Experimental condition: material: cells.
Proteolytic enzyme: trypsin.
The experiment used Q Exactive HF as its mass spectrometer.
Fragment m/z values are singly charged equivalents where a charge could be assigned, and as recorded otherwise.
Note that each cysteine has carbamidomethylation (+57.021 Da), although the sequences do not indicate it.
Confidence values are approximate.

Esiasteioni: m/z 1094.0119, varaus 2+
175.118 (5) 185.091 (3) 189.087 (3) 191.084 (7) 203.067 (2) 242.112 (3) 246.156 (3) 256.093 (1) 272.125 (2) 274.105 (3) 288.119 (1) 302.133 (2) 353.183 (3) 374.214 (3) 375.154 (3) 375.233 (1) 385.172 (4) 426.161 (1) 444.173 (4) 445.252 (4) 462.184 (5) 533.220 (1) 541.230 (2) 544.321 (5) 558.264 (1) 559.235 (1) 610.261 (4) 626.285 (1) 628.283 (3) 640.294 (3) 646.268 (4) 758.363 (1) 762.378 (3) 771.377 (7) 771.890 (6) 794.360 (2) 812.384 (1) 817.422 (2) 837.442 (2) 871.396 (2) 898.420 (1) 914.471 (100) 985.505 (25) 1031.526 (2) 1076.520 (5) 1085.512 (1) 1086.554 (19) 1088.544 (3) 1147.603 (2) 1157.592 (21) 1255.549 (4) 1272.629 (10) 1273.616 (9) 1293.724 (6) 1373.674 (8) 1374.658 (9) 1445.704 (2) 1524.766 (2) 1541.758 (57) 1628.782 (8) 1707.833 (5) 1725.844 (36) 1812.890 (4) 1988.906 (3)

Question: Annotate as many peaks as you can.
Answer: y1 (175.12) | y2 (246.16) | y3 (374.21) | y4 (445.25) | y5 (544.32) | y8 (817.42) | y9 (914.47) | y10 (985.51) | y11 (1086.55) | y12 (1157.59) | y13 (1272.63) | y14 (1373.67) | y16 (1541.76) | y16²⁺ (771.38) | y17 (1628.78) | y18 (1725.84) | y19 (1812.89) | b2 (189.09) | b4 (375.15) | b5 (462.18) | b6 (559.24) | b7 (646.27) | y16-H2O²⁺ (762.38) | y18-H2O (1707.83) | y19-NH3²⁺ (898.42) | b3-H2O (242.11) | b5-H2O (444.17) | b6-H2O (541.23) | b14-H2O (1255.55) | precursor-NH3²⁺ (1085.51) | int(SP) (185.09) | int(DS) (203.07) | int(ADS-H2O) (256.09) | int(SPS) (272.13) | int(ADS) (274.11) | int(TAD) (288.12) | int(PSPA) (353.18) | int(PATD) (385.17)

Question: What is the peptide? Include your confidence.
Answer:
- STADSPSPATDATAPGSEVAQAR, probability 99%

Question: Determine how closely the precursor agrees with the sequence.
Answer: That is an error of +0.2 ppm, since the calculated m/z is 1094.0116.

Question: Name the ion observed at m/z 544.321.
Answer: Ion y5 is the peak at m/z 544.321: the last 5 residues (VAQAR), charge 1+.

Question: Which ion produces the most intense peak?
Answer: m/z 914.471, ion y9, the last 9 residues (PGSEVAQAR), charge 1+.

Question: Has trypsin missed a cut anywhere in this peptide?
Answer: Missed sites: 0.